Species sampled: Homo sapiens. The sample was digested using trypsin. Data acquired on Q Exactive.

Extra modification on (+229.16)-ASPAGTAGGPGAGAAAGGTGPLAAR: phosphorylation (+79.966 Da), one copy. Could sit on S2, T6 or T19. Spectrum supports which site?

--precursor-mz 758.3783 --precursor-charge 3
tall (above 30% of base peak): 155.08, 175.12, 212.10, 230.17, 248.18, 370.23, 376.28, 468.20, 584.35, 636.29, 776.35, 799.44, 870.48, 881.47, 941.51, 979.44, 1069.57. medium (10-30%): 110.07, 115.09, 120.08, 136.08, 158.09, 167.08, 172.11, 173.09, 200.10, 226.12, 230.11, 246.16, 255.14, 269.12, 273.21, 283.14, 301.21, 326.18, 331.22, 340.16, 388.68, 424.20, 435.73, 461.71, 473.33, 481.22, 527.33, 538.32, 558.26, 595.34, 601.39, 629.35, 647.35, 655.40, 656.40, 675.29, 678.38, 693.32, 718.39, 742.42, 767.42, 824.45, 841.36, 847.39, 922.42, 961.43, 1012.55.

S2, not T6, is consistent with b2 at 468.20, b4 at 636.29 and b5 at 693.32. There is a fit between y9 at 799.44, y10 at 870.48 and b9 at 979.44 and S2, and none between y9 at 799.44, y10 at 870.48 and b9 at 979.44 and T19. Localized to S2: (+229.16)-AS(+79.97)PAGTAGGPGAGAAAGGTGPLAAR.

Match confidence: very high, 99%
Ion assignments: 799.44 is y9 | 370.23 is b2-H3PO4 | 230.17 is whole tag | 979.44 is b9 | 870.48 is y10 | 155.08 is GP internal | 941.51 is y11 | 175.12 is y1 | 776.35 is b6-H2O | 212.10 is GGP internal | 881.47 is b9-H3PO4 | 1069.57 is y13 | 468.20 is b2 | 584.35 is y6 | 636.29 is b4 | 226.12 is PAG internal | 283.14 is AGGP internal | 742.42 is y8 | 847.39 is b7-H2O | 527.33 is y5 | 269.12 is GGPG internal | 301.21 is b1 | 922.42 is b8 | 693.32 is b5 | 961.43 is b9-H2O | 173.09 is TA internal | 824.45 is b8-H3PO4 | 538.32 is b4-H3PO4 | 767.42 is b7-H3PO4 | 1012.55 is y12 | 246.16 is y2 | 158.09 is y1-NH3 | 200.10 is AGA internal | 230.11 is AGT internal | 273.21 is a1 | 595.34 is b5-H3PO4